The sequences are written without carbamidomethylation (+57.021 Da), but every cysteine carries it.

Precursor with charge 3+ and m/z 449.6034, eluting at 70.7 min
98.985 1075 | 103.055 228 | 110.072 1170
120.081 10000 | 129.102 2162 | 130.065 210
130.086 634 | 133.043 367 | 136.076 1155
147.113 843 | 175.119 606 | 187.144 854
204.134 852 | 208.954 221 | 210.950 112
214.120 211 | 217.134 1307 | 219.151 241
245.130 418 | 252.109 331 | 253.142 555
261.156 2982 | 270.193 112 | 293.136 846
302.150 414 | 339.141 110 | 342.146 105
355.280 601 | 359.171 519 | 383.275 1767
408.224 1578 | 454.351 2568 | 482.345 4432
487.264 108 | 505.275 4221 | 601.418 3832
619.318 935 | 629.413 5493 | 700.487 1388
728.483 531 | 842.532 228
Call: RLLVFVNPFGGK 99%
Modifications: none | Precursor neutral mass: 1345.788 Da
Interpreted peaks:
- immonium F, 120.081
- b_5, 629.413
- b_4, 482.345
- y_5, 505.275
- a_5, 601.418
- y_3, 261.156
- a_4, 454.351
- y_1-H2O, 129.102
- b_3, 383.275
- y_4, 408.224
- a_6, 700.487
- internal-PF-CO, 217.134
- y_6, 619.318
- y_2, 204.134
- y_1, 147.113
- y_1-NH3, 130.086
- a_3, 355.280
- y_5++, 253.142
- b_6, 728.483
- internal-NPF, 359.171
- internal-PF, 245.130
- internal-PFG, 302.150
- b_7, 842.532
- internal-VN, 214.120
- b_2, 270.193

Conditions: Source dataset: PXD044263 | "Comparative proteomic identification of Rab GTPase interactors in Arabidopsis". Material from Arabidopsis thaliana was analysed. Experimental condition: strain: Col-0; material: roots; treatment: naphthyl acetic acid; dose: 5 µM; time: 3 days after treatment (17 days growth); medium: 0.3x Murashige and Skoog, 1% sucrose, liquid; extract: anti-GFP co-immunoprecipitation of crosslinked microsomes. Proteolysis: trypsin. Spectrometer: Q Exactive.